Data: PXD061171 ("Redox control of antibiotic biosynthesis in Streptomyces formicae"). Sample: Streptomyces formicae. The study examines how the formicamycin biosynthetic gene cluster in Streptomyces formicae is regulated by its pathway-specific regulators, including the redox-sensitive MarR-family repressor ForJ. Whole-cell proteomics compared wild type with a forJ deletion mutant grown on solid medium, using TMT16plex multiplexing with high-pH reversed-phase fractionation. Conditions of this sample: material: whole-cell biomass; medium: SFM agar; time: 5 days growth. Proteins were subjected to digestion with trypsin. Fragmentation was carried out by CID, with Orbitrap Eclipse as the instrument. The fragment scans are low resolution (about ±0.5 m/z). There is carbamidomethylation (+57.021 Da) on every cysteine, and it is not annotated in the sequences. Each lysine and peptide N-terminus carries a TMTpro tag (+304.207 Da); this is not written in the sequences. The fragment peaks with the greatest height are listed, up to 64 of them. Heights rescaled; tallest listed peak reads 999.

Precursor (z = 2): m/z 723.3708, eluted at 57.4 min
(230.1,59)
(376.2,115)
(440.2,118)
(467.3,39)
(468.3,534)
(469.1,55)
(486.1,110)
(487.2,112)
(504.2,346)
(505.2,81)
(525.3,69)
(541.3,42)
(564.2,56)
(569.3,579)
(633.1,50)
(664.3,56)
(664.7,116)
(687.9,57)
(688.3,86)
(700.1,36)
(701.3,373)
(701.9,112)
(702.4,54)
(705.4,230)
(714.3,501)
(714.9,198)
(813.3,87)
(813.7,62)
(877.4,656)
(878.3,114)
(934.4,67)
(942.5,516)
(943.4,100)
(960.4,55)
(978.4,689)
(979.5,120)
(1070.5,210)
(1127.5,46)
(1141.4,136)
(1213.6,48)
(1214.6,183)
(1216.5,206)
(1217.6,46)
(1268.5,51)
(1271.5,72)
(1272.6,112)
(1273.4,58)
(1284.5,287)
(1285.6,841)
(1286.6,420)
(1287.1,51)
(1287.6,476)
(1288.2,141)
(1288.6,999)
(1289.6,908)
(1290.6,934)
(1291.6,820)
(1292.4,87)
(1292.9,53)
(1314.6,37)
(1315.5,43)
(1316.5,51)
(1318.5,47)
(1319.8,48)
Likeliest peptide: YTPFEQGSGR
Reliability: 99%
Mods: only the fixed ones; Molecular formula: C58[13C]7H97N15[15N]2O20; Monoisotopic mass: 1444.7271 Da; Mass error: -0.1 ppm; Matched intensity: 38%; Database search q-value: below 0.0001; Protein match: Peptidase S8/S53 domain-containing protein (KY5_3092, A0A291Q8I4); Organism: Streptomyces formicae; Measured neutral mass: 1444.727 Da; Residues whose order the peaks leave open: P3-F4
Labelled peaks: 978.4 (y9), 877.4 (y8), 569.3 (b2), 468.3 (b1), 942.5 (b5), 714.3 (p-H2O^2), 504.2 (y5), 1070.5 (b6), 1214.6 (b8), 979.5 (y9 isotope), 440.2 (a1), 376.2 (y4), 878.3 (y8 isotope), 487.2 (y5-NH3), 943.4 (b5 isotope), 813.3 (b4), 505.2 (y5 isotope), 1271.5 (b9), 960.4 (y9-H2O), 469.1 (b1 isotope), 1127.5 (b7), 541.3 (a2)